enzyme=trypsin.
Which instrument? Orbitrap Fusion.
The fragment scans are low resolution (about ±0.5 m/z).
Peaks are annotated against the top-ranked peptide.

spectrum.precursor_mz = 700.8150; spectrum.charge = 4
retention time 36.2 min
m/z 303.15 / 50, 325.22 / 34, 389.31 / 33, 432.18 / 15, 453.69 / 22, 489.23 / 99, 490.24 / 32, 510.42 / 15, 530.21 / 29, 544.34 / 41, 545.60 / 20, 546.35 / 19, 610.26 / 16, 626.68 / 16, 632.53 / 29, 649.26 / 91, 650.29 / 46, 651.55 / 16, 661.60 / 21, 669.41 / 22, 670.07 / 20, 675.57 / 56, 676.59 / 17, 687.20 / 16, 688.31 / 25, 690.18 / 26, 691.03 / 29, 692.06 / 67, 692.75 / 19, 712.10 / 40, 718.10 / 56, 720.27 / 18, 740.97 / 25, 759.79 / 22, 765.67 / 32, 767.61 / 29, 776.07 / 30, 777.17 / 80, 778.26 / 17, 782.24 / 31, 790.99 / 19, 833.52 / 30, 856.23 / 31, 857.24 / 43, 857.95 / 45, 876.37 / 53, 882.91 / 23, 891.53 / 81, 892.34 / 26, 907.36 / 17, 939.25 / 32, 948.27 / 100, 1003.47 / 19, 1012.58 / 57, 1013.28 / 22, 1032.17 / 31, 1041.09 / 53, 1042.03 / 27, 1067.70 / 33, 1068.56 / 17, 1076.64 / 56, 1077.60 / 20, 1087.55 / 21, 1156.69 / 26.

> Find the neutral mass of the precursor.
Result 2799.231 Da; calc: (m/z − 1.00728) × 4.

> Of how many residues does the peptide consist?
Its length is 26 residues.

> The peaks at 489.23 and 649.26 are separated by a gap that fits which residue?
Spacing 160.03 -> cysteine (C) with carbamidomethylation, residue mass 160.03.

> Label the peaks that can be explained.
303.15 y3 | 432.18 y4 | 489.23 y5 | 649.26 y6 | 325.22 y6(2+) | 720.27 y7 | 453.69 y9(2+) | 510.42 y10(2+) | 610.26 y12(2+) | 776.07 y15(2+) | 857.24 y16(2+) | 907.36 y17(2+) | 688.31 b6 | 1087.55 b10 | 544.34 b10(2+) | 740.97 b13(2+) | 856.23 b15(2+) | 891.53 b16(2+) | 948.27 b17(2+) | 1012.58 b18(2+) | 1041.09 b19(2+) | 1076.64 b20(2+) | 1156.69 b21(2+) | 1003.47 b18-18(2+) | 389.31 y8(2+) or b4 | 490.24 y5 13C | 650.29 y6 13C

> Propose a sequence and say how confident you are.
DASDLWGKDVYETTEALEGAC[+57.0215]GEGAR, probability 0.99

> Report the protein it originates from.
Aldehyde ferredoxin oxidoreductase (B2M23_16025, A0AAC9W3R8), residues 133 to 158.

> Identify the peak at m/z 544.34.
That's b10(2+) at m/z 544.34, in other words the first 10 residues (DASDLWGKDV), charge 2+.